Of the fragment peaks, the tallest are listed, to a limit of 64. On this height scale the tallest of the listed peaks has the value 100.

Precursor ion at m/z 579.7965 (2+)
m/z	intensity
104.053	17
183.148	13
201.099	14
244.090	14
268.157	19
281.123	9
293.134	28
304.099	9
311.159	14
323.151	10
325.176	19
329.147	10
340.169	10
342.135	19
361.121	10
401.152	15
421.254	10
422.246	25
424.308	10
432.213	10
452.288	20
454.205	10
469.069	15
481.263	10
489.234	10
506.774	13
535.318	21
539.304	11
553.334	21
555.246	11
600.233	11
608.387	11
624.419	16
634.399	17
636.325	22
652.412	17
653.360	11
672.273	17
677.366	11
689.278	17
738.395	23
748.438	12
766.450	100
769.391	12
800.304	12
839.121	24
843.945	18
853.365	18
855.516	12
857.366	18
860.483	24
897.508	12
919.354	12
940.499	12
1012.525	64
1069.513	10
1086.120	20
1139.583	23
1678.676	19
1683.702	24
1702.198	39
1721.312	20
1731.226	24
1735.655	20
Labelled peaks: 104.053 (imm. M), 183.148 (a2), 244.090 (y3-H2O), 304.099 (MDG internal), 361.121 (NMD internal), 452.288 (b5), 535.318 (b6-H2O), 553.334 (b6), 624.419 (a7), 634.399 (b7-H2O), 652.412 (b7), 689.278 (y7-H2O), 748.438 (b8-H2O), 766.450 (b8), 897.508 (b9), 1012.525 (b10), 1069.513 (b11)
Proposed peptide: LPIGATVNMDGA
ID confidence: 98%
Modified residues: none
Formula: C49H83N13O17S
Calculated monoisotopic mass: 1157.5751 Da
Precursor error: +2.9 ppm
Share of listed intensity explained: 34%
Backbone bonds with an ion: 7 of 11
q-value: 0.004
Residues the ladder does not order: L1-A5

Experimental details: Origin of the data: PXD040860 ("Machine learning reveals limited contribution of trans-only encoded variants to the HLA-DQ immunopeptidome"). The sample originates from Homo sapiens. Sample conditions: run type: fraction series; strain: IHW09031; material: HLA-homozygous B lymphoblastoid cells; medium: RPMI with 15% fetal bovine serum and sodium pyruvate; extract: HLA-DQ-bound peptides (SPVL3 antibody affinity eluate); fraction: RP-HPLC fraction 20. No protease digestion was performed before the peptides were measured. MS instrument: TripleTOF 5600.